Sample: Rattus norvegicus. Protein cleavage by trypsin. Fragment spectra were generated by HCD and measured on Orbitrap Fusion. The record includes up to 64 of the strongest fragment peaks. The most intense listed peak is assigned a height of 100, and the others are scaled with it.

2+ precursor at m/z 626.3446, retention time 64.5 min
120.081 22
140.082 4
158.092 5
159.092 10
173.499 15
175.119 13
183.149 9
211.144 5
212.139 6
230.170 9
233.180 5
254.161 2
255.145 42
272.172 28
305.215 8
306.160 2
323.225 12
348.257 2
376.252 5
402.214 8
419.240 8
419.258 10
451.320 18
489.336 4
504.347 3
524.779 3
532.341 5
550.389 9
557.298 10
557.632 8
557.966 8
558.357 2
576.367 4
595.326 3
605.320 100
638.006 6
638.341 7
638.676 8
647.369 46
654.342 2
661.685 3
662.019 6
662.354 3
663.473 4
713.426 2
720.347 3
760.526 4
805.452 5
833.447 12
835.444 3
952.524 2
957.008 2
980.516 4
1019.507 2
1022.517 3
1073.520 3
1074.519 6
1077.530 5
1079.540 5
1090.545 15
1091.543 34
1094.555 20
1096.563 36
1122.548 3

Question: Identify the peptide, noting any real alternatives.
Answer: (+304.21)-NLDWFPR
Match confidence: 0.99

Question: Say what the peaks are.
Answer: 175.12 is y1, 272.17 is y2, 419.24 is y3, 605.32 is y4, 720.35 is y5, 419.26 is b1, 532.34 is b2, 647.37 is b3, 833.45 is b4, 980.52 is b5, 158.09 is y1-17, 254.16 is y2-18, 255.15 is y2-17, 402.21 is y3-17, 504.35 is a2, 805.45 is a4, 952.52 is a5, 120.08 is immonium F, 159.09 is immonium W, 305.22 is whole tag

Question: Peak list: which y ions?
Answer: y1, y2, y3, y4 and y5.

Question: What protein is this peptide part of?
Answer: Inositol 1,4,5-trisphosphate-gated calcium channel ITPR1 (Itpr1, P29994), residues 2671 to 2677 (not unique: other genes encoding it, 2).

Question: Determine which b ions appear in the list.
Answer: b1, b2, b3, b4 and b5.